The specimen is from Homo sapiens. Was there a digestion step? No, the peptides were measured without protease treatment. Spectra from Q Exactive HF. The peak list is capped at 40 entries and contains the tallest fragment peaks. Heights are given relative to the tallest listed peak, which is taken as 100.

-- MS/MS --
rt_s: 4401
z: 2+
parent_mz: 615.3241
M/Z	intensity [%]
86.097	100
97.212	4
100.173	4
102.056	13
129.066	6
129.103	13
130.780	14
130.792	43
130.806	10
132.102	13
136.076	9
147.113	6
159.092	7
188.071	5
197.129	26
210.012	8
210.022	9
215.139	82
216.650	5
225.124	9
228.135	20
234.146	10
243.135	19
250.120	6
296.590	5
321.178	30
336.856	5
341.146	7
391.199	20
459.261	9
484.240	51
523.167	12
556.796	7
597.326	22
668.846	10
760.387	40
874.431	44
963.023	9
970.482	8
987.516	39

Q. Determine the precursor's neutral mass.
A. Using (m/z − 1.00728) × 2, the mass is 1228.634 Da.

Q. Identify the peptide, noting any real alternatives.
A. EILNYIYSSK (almost certain, 99%)

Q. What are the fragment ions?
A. 86.097 [L/I immonium] | 215.139 [a2+] | 484.240 [y4+] | 874.431 [y7+] | 760.387 [y6+] | 987.516 [y8+] | 321.178 [y3+] | 597.326 [y5+] | 391.199 [internal-LNY] | 228.135 [internal-LN] | 243.135 [b2+] | 129.103 [y1-H2O+] | 102.056 [a1+] | 234.146 [y2+] | 136.076 [Y immonium] | 225.124 [b2-H2O+] | 970.482 [y8-NH3+] | 147.113 [y1+]